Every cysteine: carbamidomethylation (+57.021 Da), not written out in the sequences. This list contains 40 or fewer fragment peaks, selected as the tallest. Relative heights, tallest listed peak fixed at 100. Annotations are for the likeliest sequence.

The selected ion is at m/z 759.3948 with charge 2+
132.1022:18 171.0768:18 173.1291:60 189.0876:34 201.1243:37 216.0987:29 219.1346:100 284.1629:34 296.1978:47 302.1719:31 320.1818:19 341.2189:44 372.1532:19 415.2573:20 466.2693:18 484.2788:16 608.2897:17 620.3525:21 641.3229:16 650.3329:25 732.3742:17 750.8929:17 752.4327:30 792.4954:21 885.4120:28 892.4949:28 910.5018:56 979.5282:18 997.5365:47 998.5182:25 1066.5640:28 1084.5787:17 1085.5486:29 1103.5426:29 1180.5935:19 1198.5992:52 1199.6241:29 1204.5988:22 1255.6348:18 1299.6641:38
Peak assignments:
132.1022	y1
219.1346	y2
320.1818	y3
608.2897	y6
1103.5426	y11
201.1243	b2
415.2573	b4
752.4327	b7
910.5018	b9
997.5365	b10
1084.5787	b11
1198.5992	b12
1299.6641	b13
650.3329	b13 2+
302.1719	y3-H2O
885.4120	y9-H2O
296.1978	b3-H2O
484.2788	b5-H2O
892.4949	b9-H2O
979.5282	b10-H2O
1066.5640	b11-H2O
1180.5935	b12-H2O
641.3229	b13-H2O 2+
173.1291	a2
171.0768	int(TS-H2O)
189.0876	int(TS)
216.0987	int(NT)
Proposed peptides:
- ISLTSLHSASSNTSL, 0.99
Monoisotopic mass: 1516.7733 Da | Matched intensity: 74% | Source protein: SH3KBP1-binding protein 1 (SHKBP1, Q8TBC3) | Organism: Homo sapiens | Order not fixed by the main ion series: I1-S2, L3-T4, S5-H7, S8-A9

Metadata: Organism: Homo sapiens. Precursors were fragmented using HCD.